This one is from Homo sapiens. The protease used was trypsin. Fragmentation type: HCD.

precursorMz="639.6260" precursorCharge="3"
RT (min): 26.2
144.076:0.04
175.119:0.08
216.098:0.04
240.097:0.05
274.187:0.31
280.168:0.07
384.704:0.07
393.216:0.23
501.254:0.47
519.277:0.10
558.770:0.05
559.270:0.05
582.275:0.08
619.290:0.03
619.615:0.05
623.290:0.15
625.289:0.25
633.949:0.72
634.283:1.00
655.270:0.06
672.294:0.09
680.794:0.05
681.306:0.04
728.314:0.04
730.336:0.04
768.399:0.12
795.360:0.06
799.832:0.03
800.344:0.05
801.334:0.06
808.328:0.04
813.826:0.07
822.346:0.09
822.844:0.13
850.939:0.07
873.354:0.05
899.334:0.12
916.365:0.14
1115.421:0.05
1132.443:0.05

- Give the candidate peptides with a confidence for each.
  (carb)-EREVDEDSEPEREVR
Confidence: very strong

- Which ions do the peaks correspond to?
  y1 at 175.12; y2 at 274.19; y4(2+) at 280.17; y6-NH3(2+) at 384.70; y6(2+) at 393.22; y8(2+) at 501.25; y9(2+) at 558.77; y9(2+) isotope at 559.27; y14(3+) at 582.28; y10(2+) at 623.29; prec-NH3(3+) at 633.95; prec-NH3(3+) isotope at 634.28; b5-NH3 at 655.27; b5 at 672.29; y11(2+) at 680.79; y12(2+) at 730.34; y6-NH3 at 768.40; b6 at 801.33; b13-NH3(2+) at 813.83; b13(2+) at 822.35; b13(2+) isotope at 822.84; b7-NH3 at 899.33; b7 at 916.37; b9-NH3 at 1115.42; b9 at 1132.44